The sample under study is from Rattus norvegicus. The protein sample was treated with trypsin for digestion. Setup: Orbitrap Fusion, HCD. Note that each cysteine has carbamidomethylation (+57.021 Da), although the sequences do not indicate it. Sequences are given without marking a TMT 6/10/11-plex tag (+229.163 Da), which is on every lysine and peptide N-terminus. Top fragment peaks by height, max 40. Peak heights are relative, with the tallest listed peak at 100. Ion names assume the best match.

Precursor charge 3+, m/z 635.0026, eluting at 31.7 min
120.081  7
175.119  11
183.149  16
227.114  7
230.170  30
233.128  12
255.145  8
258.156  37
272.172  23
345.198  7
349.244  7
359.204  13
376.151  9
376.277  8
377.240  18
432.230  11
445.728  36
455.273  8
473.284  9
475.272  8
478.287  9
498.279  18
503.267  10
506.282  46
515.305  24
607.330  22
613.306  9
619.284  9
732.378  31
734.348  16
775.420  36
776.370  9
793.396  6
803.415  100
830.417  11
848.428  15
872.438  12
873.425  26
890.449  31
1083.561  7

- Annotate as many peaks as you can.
  - y1, 175.119
- y2, 272.172
- y4, 515.305
- y4(2+), 258.156
- y6, 793.396
- y7, 890.449
- y7(2+), 445.728
- b1, 377.240
- b2, 506.282
- b4, 732.378
- b5, 803.415
- y2-NH3, 255.145
- y4-NH3, 498.279
- y5-NH3, 613.306
- y6-NH3, 776.370
- y7-H2O, 872.438
- y7-NH3, 873.425
- y9-NH3, 1083.561
- a1, 349.244
- a2, 478.287
- a3, 607.330
- a5, 775.420
- int(PYD), 376.151
- int(PYDSR), 619.284
- Imm-F, 120.081
- cleaved tag, 230.170

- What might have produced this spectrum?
  FEEPAPLPYDSRPR
Certainty: 98%

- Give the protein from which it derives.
  Tight junction protein ZO-1 (Tjp1, A0A0G2K2P5), residues 1131 to 1144.

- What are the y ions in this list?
  y1, y2, y4, y6 and y7.

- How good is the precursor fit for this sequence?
  That is an error of +1.1 ppm, since the calculated m/z is 635.0019.